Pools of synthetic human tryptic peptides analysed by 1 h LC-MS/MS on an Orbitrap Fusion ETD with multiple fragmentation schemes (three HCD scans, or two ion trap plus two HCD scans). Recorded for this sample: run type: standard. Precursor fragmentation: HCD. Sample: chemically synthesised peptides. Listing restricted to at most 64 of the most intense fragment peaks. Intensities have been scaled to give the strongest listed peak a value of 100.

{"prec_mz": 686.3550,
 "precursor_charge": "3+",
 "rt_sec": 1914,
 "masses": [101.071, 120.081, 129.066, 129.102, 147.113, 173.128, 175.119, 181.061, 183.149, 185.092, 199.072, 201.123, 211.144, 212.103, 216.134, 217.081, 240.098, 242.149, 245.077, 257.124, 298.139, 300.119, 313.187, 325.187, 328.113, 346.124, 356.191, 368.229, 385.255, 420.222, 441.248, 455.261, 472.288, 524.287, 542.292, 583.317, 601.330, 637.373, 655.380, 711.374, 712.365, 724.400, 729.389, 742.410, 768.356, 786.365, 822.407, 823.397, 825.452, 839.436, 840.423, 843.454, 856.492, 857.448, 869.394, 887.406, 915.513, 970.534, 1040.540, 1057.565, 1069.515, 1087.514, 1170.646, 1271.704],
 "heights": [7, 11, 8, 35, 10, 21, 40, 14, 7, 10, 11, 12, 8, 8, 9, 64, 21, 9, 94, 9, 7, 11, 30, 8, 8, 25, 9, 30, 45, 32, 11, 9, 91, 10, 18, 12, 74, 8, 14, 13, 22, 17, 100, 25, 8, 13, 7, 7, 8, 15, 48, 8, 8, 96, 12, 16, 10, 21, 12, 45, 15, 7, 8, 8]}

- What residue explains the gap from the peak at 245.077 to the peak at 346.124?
  Difference 101.047, in line with threonine (T) (residue mass 101.048).

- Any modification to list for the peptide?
  No, nothing to report.

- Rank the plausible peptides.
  {"DETPSKQTLSIQQESPLR": "very strong, 99%"}

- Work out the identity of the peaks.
  729.39 -> y6, 857.45 -> y7, 245.08 -> b2, 472.29 -> y4, 601.33 -> y5, 217.08 -> a2, 840.42 -> y7-NH3, 1057.57 -> y9, 385.26 -> y3, 175.12 -> y1, 420.22 -> y7-H2O^2, 313.19 -> int PSK, 368.23 -> y3-NH3, 346.12 -> b3, 712.37 -> y6-NH3, 970.53 -> y8, 173.13 -> int LS-CO, 542.29 -> int PSKQT, 887.41 -> b8, 839.44 -> y7-H2O, 1069.52 -> b10-H2O, 655.38 -> int PSKQTL, 786.37 -> b7, 711.37 -> y6-H2O, 201.12 -> int LS, 583.32 -> y5-H2O, 869.39 -> b8-H2O, 1040.54 -> y9-NH3, 441.25 -> int PSKQ, 185.09 -> int PS, 242.15 -> int IQ, 257.12 -> int QQ, 455.26 -> y4-NH3, 356.19 -> y6-H2O^2, 216.13 -> int SK, 768.36 -> b7-H2O, 328.11 -> b3-H2O, 211.14 -> int PL, 1271.70 -> y11, 1170.65 -> y10, 183.15 -> int PL-CO, 101.07 -> immonium Q

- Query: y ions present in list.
  y1, y3, y4, y5, y6, y7, y8, y9, y10 and y11.

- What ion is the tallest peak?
  m/z 729.389 represents y6, namely the last 6 residues (QESPLR), charge 1+.